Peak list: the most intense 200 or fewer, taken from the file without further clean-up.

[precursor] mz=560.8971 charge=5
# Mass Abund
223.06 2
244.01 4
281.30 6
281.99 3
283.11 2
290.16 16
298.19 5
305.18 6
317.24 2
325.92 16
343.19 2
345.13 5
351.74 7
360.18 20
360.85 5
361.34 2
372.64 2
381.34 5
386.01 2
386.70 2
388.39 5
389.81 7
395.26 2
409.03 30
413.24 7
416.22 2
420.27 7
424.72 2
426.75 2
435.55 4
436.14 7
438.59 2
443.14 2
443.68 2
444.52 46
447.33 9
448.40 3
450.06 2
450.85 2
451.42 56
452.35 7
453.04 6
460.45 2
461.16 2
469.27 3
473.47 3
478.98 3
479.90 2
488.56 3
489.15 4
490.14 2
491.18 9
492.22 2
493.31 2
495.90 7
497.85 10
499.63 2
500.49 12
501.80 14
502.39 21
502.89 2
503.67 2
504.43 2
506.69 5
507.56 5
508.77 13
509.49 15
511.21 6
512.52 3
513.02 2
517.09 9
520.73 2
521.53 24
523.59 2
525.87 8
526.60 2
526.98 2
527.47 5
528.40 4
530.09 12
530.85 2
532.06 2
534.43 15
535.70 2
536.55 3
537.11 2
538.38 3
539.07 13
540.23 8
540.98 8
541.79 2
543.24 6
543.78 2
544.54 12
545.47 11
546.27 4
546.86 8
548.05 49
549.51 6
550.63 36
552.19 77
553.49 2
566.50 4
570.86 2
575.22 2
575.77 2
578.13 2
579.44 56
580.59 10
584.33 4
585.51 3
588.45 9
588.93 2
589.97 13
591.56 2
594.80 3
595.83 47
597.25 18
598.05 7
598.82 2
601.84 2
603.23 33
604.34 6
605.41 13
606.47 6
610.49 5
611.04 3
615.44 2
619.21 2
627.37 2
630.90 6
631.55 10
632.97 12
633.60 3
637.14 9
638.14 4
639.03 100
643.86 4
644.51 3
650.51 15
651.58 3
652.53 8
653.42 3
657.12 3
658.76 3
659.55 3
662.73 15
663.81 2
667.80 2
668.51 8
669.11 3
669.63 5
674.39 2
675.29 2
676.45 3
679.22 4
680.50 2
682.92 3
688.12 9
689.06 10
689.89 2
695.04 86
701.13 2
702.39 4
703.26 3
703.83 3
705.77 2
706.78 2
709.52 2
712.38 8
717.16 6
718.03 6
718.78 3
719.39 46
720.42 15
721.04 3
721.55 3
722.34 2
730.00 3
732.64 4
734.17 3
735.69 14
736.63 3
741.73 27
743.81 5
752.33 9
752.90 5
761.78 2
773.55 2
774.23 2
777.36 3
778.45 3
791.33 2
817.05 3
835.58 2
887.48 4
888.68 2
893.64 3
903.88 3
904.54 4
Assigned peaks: 451.42 is y1; 579.44 is y2; 650.51 is y3; 325.92 is y3++; 447.33 is y5++; 497.85 is y6++; 595.83 is y11+++; 639.03 is y12+++; 695.04 is y14+++; 420.27 is b1; 491.18 is b2; 605.41 is b3; 719.39 is b4; 887.48 is b6; 444.52 is b6++; 652.53 is b10++; 688.12 is b11++; 588.45 is b3-NH3; 452.35 is y1 13C; 492.22 is b2 13C; 580.59 is y2 13C; 606.47 is b3 13C; 651.58 is y3 13C; 720.42 is b4 13C; 888.68 is b6 13C
Peptide matches:
  [+304.2071]-DANNPAEN[+0.9840]GDAK[+304.2071]TDQAQK[+304.2071] (prob. 0.85)
  anything else (prob. 0.15)
PTMs: a TMTpro tag on the N-terminus, deamidation on N8, a TMTpro tag on K12 and a TMTpro tag on K18 | Matched intensity: 36% | Bond coverage: 13 of 17 | From protein: Non-histone chromosomal protein HMG-17 (Hmgn2, P09602) | Residues: 65-82 | Order taken from the database: P5-A6, N8-D10, D14-Q15

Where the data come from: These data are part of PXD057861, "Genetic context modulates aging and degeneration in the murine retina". Species of origin: Mus musculus. Sample conditions: material: retina; mixed conditions: nine mouse strains at 4, 12 and 18 months, both sexes, plus pooled carrier channel. Protease: trypsin. Note that the data were acquired on Orbitrap Eclipse with CID fragmentation. Fragment tolerance: 0.5 m/z.